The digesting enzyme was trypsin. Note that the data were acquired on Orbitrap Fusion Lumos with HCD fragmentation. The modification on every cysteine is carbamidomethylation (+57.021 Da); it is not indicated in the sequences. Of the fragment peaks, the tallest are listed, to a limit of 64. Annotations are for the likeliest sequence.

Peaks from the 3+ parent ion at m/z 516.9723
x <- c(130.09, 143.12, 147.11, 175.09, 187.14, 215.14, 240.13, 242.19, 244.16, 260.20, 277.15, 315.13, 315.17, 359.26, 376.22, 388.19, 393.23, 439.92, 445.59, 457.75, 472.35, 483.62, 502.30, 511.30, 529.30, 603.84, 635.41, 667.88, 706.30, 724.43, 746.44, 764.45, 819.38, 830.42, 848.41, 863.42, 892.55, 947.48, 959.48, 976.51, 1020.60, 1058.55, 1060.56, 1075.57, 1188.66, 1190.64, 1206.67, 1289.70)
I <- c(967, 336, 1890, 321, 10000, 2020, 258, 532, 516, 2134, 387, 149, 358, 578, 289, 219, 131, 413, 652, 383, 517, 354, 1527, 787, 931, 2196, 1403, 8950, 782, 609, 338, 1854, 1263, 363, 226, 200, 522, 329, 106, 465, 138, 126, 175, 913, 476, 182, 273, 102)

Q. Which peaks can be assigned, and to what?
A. y1 = 147.11, y2 = 260.20, y3 = 359.26, y4 = 472.35, y5 = 635.41, y6 = 764.45, y7 = 892.55, y8 = 1020.60, y10 = 1206.67, y10²⁺ = 603.84, y11²⁺ = 667.88, y11³⁺ = 445.59, y12²⁺ = 724.43, b2 = 215.14, b5 = 529.30, b7²⁺ = 393.23, b8²⁺ = 457.75, b10 = 1190.64, b11 = 1289.70, y1-NH3 = 130.09, y2-H2O = 242.19, y6-H2O = 746.44, y8-NH3²⁺ = 502.30, y10-H2O = 1188.66, a2 = 187.14, precursor-NH3³⁺ = 511.30, YL internal = 277.15, GEQ internal = 315.13, KGE internal = 315.17, YLV internal = 376.22

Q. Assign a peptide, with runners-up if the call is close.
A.
1. TIKGEQKEYLVLK - 0.99